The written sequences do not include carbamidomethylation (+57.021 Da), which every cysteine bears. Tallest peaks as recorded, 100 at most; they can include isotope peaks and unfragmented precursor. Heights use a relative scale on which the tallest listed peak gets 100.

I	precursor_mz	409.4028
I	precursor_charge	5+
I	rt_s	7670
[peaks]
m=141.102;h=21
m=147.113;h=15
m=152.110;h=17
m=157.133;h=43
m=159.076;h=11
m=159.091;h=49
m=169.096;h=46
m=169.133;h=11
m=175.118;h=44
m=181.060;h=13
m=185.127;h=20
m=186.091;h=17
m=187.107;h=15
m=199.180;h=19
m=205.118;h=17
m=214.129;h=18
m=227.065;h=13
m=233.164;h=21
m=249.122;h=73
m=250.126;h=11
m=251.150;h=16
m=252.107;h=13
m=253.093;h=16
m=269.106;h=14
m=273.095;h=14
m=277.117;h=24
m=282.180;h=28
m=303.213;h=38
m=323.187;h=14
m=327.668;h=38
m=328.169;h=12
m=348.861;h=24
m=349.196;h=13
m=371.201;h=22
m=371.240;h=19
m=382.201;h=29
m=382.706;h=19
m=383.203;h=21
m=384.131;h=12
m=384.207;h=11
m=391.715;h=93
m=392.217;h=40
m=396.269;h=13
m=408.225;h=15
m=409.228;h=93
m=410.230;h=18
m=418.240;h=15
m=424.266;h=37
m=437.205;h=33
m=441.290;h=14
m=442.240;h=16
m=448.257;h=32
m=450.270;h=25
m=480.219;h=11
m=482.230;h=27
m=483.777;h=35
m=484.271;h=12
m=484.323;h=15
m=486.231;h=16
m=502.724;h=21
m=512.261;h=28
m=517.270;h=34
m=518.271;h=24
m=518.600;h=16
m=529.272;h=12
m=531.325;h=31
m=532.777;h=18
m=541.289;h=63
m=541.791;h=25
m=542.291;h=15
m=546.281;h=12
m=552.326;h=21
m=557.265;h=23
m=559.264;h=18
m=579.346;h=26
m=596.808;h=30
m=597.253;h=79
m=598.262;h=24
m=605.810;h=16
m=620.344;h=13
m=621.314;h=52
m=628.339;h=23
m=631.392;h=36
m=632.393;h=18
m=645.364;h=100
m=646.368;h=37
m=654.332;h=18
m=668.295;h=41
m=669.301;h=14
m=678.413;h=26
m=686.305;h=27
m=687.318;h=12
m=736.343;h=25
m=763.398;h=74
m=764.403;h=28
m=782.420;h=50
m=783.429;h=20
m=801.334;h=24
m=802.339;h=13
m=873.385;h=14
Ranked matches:
1. FEDVRDAEDALHNLDRK: 99%
PTMs: none | Chemical formula: C86H135N27O31 | Calculated mass: 2041.9817 Da | Mass error: -2.0 ppm | Matched intensity: 34% | Backbone bonds with an ion: 11 of 16 | Source protein: Serine/arginine-rich splicing factor 10 (SRSF10, O75494) | Position in protein: 58-74 | Organism: Homo sapiens | Neutral mass: 2041.978 Da | Order taken from the database: F1-E2, D3-A7
Peak labels:
645.364: y5
391.715: y6^2+
249.122: a2
541.289: y9^2+
782.420: y6
392.217: y6^2+ M+1
303.213: y2
646.368: y5 M+1
483.777: y8^2+
448.257: y7^2+
531.325: y4
596.808: y10-H2O^2+
541.791: y9^2+ M+1
277.117: b2
628.339: y5-NH3
371.201: DVR internal
783.429: y6 M+1
532.777: y9-NH3^2+
152.110: y2^2+
605.810: y10^2+
486.231: DVRD internal
442.240: VRDA internal
418.240: y3
542.291: y9^2+ M+2
147.113: y1
323.187: y5^2+
250.126: a2 M+1
480.219: HNLD internal

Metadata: Source organism: Homo sapiens. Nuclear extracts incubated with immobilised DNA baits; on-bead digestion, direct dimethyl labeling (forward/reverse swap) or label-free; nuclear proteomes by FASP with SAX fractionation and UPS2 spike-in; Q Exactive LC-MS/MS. Conditions of this sample: strain: K562; treatment: none (nuclear proteome); extract: nuclear extract, FASP digest; method: label-free, UPS2 spike-in. MS2 fragmentation method: HCD.